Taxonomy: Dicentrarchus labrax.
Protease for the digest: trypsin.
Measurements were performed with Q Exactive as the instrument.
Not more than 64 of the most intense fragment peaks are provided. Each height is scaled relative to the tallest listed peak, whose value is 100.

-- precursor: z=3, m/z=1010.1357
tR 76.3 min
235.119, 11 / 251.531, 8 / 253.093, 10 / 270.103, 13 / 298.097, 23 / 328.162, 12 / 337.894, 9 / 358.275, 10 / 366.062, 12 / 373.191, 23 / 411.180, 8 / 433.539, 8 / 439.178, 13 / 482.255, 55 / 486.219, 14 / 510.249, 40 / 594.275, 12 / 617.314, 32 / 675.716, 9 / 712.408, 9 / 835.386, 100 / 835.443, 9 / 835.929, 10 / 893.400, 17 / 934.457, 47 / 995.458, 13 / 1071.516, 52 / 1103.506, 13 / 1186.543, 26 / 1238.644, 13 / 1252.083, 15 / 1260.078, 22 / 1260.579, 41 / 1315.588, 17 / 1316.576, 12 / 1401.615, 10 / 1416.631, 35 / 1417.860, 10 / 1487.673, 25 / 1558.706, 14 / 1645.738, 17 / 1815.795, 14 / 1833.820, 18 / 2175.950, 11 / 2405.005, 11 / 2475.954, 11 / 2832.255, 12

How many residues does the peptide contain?
A total of 29 residues.

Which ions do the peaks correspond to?
internal-HP = 235.119, internal-DH = 253.093, internal-C(cam)H-CO = 270.103, internal-C(cam)H = 298.097, b3 = 373.191, internal-LC(cam)H = 411.180, a4 = 482.255, internal-PSSVD = 486.219, b4 = 510.249, y6 = 617.314, y8 = 835.386, y9 = 934.457, b9 = 995.458, y10 = 1071.516, y11 = 1186.543, y25++ = 1260.078, y25++ M+1 = 1260.579, y12 = 1315.588, y13 = 1416.631, y14 = 1487.673, y15 = 1558.706, y16 = 1645.738, y18-H2O = 1815.795, y18 = 1833.820

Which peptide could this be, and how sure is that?
VLC(cam)HPSSVDSLSTSAATEDHVSMGGWAAR [firm]

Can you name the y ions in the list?
y6, y8, y9, y10, y11, y12, y13, y14, y15, y16, y18 and y25.

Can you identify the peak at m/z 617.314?
m/z 617.314 is identified as y6, representing the last 6 residues (GGWAAR), charge 1+.

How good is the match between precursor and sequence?
The theoretical value, m/z 1010.1344, yields a relative error of +1.3 ppm.